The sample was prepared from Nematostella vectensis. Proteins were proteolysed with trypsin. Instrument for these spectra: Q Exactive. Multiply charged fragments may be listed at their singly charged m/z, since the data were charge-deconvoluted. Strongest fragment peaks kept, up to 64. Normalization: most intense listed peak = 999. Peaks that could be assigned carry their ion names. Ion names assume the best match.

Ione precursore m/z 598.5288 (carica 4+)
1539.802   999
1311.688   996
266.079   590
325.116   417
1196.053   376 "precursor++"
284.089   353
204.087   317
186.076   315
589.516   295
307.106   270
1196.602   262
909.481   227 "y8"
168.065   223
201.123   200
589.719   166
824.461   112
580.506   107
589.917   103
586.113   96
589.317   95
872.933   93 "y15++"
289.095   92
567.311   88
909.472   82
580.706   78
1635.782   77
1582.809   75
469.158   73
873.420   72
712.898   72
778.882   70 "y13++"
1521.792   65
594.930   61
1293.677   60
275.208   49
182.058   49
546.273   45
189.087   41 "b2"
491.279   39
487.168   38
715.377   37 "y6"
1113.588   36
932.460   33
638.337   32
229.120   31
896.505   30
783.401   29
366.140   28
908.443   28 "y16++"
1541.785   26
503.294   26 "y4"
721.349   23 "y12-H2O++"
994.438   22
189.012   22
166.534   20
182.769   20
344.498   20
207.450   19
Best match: TSGENSATSPHFHEPPPDKNNK [fairly high]
Modifications: none | Theoretical neutral mass: 2390.0887 Da | Share of listed intensity explained: 11% | Bonds covered: 7 of 21 | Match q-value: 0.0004 | Taxon: Nematostella vectensis | Precursor neutral mass: 2390.086 Da | Stretches of unproven order: T1-S2, G3-S6, T8-S9, P10-E14, P17-D18, K19-K22